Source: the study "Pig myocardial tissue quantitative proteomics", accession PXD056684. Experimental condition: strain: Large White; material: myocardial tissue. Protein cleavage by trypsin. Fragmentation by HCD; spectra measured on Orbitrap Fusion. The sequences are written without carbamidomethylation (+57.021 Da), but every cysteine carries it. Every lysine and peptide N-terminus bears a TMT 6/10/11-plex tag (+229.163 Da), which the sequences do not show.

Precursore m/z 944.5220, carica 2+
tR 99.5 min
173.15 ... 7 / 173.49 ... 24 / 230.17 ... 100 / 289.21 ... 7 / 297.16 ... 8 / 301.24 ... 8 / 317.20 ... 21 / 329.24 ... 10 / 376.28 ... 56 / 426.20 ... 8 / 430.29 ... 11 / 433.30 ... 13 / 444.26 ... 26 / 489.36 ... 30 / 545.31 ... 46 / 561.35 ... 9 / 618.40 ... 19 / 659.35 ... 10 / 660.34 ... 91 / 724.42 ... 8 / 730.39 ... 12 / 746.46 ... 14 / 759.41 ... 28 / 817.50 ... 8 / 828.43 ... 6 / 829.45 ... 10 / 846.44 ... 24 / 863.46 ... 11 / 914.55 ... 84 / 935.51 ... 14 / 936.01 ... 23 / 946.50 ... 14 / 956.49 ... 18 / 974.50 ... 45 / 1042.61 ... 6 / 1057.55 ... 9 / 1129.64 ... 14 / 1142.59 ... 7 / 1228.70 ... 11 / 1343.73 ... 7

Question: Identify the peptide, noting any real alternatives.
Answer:
1. SLDDVSQPAQELK, very high

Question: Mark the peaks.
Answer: 230.17 is tag ion | 660.34 is b4 | 914.55 is y6 | 376.28 is y1 | 545.31 is b3 | 974.50 is b7 | 489.36 is y2 | 759.41 is b5 | 846.44 is b6 | 936.01 is prec-NH3++ | 317.20 is b1 | 618.40 is y3 | 956.49 is b7-H2O | 746.46 is y4 | 935.51 is prec-H2O++ | 946.50 is a7 | 1129.64 is y8 | 430.29 is b2 | 1228.70 is y9 | 426.20 is PAQE internal | 297.16 is QPA internal | 817.50 is y5 | 1343.73 is y10 | 1142.59 is b9 | 289.21 is a1 | 1042.61 is y7 | 828.43 is b6-H2O

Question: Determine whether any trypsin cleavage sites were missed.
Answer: Zero.

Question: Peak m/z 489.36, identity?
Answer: For m/z 489.36, the assignment is y2: the last 2 residues (LK), charge 1+.

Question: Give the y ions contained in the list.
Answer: y1, y2, y3, y4, y5, y6, y7, y8, y9 and y10.